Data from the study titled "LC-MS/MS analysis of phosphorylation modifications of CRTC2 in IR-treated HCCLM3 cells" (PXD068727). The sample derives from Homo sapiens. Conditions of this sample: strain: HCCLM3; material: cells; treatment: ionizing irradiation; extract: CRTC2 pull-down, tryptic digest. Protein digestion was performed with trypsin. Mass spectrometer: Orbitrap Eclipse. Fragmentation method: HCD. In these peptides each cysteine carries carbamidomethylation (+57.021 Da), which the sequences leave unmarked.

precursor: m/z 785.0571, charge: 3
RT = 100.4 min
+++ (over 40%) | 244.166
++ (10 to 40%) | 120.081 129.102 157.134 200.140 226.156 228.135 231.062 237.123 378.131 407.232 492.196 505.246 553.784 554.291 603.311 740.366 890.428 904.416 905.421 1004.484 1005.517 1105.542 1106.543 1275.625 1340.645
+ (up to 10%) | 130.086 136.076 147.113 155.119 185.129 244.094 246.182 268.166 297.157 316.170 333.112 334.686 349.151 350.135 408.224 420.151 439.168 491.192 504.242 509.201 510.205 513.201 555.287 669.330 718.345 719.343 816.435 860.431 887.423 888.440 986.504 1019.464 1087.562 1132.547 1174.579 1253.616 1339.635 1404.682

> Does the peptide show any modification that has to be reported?
No.

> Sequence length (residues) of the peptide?
Residues: 21.

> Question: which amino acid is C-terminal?
That is lysine (K).

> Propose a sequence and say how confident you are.
1. AITYNAMLAETSTVFHQNDVK | 99%

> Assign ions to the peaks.
  120.081 imm F
  129.102 y1-H2O+
  130.086 y1-NH3+
  136.076 imm Y
  147.113 y1+
  157.134 a2+
  185.129 b2+
  246.182 y2+
  268.166 b3-H2O+
  316.170 int. AML
  349.151 int. YNA
  603.311 y5+
  740.366 y6+
  860.431 y15++
  887.423 y7+
  986.504 y8+
  1087.562 y9+
  1132.547 y20-H2O++
  1174.579 y10+
  1275.625 y11+
  1404.682 y12+